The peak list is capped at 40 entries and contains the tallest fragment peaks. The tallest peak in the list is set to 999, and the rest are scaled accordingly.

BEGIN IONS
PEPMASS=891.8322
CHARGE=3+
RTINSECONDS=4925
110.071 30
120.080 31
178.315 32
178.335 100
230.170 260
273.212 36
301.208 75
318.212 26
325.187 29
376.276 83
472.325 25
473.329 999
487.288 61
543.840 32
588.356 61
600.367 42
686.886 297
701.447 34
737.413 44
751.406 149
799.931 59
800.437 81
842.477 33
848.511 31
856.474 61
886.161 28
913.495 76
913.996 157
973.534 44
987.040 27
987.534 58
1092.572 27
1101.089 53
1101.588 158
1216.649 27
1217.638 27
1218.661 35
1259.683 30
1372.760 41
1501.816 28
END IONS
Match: [TMT6plex]-AWLK[TMT6plex]EGGGDEPLNFLDPK[TMT6plex], probability 99%
PTMs: a TMT 6/10/11-plex tag on the N-terminus, a TMT 6/10/11-plex tag on K4 and a TMT 6/10/11-plex tag on K18
Theoretical neutral mass: 2672.4782 Da
Precursor error: -1.3 ppm
Species: Homo sapiens
Stretches of unproven order: K4-E5, G6-D9
Fragment ions:
376.276,y1
473.329,y2
588.356,y3
701.447,y4
848.511,y5
301.208,b1
487.288,b2
600.367,b3
543.840,b5++
1372.760,b9
686.886,b9++
1501.816,b10
751.406,b10++
799.931,b11++
856.474,b12++
913.495,b13++
987.040,b14++
1101.089,b16++
1092.572,b16-NH3++
273.212,a1
886.161,parent-NH3+++
325.187,int(PLN)
120.080,immonium F
230.170,cleaved tag
800.437,b11++ iso1
913.996,b13++ iso1
987.534,b14++ iso1

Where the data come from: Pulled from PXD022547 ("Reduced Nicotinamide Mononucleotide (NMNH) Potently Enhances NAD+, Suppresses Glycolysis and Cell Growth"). The sample originates from Homo sapiens. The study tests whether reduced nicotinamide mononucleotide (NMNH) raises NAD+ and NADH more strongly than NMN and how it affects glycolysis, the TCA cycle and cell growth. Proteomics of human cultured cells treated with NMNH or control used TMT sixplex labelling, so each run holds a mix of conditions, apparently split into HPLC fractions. Sample details: material: cultured cells. Digested with trypsin. MS2 spectra: HCD, acquired on Orbitrap Fusion Lumos.